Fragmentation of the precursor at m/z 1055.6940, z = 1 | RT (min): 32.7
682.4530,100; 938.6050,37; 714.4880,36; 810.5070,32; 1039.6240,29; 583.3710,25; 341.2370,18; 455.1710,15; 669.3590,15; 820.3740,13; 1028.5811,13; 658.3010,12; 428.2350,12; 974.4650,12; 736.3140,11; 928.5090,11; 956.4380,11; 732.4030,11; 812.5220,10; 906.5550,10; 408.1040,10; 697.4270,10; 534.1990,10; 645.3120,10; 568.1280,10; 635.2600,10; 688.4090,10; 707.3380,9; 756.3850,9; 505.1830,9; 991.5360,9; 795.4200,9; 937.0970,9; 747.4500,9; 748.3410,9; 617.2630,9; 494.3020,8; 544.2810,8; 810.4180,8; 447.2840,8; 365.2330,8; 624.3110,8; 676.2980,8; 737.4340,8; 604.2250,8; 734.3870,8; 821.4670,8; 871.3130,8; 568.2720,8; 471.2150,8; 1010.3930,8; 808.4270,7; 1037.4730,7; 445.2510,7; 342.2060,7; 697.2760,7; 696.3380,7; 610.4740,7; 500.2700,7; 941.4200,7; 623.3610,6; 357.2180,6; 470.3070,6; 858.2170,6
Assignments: 714.4880 -> y6 | 342.2060 -> b3 | 470.3070 -> b4 | 583.3710 -> b5 | 682.4530 -> b6 | 810.5070 -> b7 | 938.6050 -> b8 | 357.2180 -> LDK internal
Match: ILDKIVQKV
Confidence in the match: 0.99
Close rivals: nothing close
Modified residues: none
Molecular formula: C49H90N12O13
Precursor error: +11.1 ppm
Bonds covered: 6 of 8
Protein: F-box only protein 25 (FBXO25, Q8TCJ0)
Position in protein: 151-159
Organism: Homo sapiens
Measured neutral mass: 1054.687 Da

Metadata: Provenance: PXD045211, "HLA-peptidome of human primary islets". Sample source (organism): Homo sapiens. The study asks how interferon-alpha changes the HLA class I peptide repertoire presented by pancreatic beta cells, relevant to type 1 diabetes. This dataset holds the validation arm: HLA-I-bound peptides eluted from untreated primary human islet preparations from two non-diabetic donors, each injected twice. Conditions of this sample: material: pancreatic islets; clinical group: non-diabetic donor; treatment: none (untreated); extract: HLA class I-bound peptides (W6/32 immunoprecipitation). No digest: the peptides were measured without adding a protease. Which instrument? timsTOF SCP.